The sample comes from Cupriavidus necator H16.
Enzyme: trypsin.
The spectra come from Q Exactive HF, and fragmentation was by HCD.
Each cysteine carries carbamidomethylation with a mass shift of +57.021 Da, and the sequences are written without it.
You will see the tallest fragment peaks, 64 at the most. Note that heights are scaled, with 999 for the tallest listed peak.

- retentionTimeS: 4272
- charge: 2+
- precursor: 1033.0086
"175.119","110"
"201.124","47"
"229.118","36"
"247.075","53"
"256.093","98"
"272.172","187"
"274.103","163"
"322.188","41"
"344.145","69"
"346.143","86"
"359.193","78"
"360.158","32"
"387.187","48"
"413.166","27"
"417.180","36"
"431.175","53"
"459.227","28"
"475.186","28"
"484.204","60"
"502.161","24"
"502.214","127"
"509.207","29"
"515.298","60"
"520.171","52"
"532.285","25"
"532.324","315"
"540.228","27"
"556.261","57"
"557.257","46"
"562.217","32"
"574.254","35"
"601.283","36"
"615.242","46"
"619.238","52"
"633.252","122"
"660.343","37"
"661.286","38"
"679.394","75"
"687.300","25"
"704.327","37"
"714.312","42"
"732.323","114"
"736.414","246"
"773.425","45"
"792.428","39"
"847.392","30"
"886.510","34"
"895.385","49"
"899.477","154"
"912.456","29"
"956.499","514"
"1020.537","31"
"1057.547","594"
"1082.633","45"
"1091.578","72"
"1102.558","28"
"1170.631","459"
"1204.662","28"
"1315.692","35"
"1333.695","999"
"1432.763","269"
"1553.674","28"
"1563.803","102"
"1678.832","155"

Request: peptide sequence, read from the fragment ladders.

Neutral mass 2064.003 Da (precursor m/z 1033.0086, 2+).

The y ladder begins at 19.018 (water plus a proton) and is read from the C-terminus:
y1 175.119: +156.101 = R
y2 322.188: +147.069 = F
y4 532.324: +210.136 = a gap that fits L/I + P (order open)
y5 679.394: +147.070 = F
y6 736.414: +57.020 = G
y7 899.477: +163.063 = Y
y8 956.499: +57.022 = G
y9 1057.547: +101.048 = T
y10 1170.631: +113.084 = L/I
y11 1333.695: +163.064 = Y
y12 1432.763: +99.068 = V
y13 1563.803: +131.040 = M
y14 1678.832: +115.029 = D
Step from the final y ion to the whole peptide (MH+): 386.18 = a gap that this step does not resolve

b ladder as read from the N-terminus, with a proton (1.007) as the base:
b(n) 274.103: +273.096 = a gap that fits C(+57.02) + L/I, or S + W (order open)
b(n) 387.187: +113.084 = L/I
b(n) 502.214: +115.027 = D
b(n) 633.252: +131.038 = M
b(n) 732.323: +99.071 = V
b(n) 895.385: +163.062 = Y

The steps fix {273.096}LDMVYLTGYGF{210.136}FR, where a mass stands for residues that they leave open. Each L may be isoleucine.

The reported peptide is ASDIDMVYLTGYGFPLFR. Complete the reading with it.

273.096 Da is ASD, whose residues add up to 273.096.
210.136 Da is PL, whose residues add up to 210.137.
Calculated mass 2064.003 Da; observed 2064.003 Da.

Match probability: 0.99
Peak assignments: y1 175.119, internal DI-CO 201.124, internal DI 229.118, internal DM 247.075, b3-H2O 256.093, b3 274.103, y2 322.188, internal DID 344.145, internal DMV 346.143, a4 359.193, internal IDM 360.158, b4 387.187, internal SDID 431.175, internal IDMV 459.227, internal DIDM 475.186, b5-H2O 484.204, b5 502.214, internal DMVY 509.207, y4-NH3 515.298, y4 532.324, b6-H2O 615.242, b6 633.252, y5 679.394, a7 704.327, b7-H2O 714.312, b7 732.323, y6 736.414, b8 895.385, y7 899.477, y8 956.499, y9 1057.547, y10 1170.631, y11-H2O 1315.692, y11 1333.695, y12 1432.763, y13 1563.803, y14 1678.832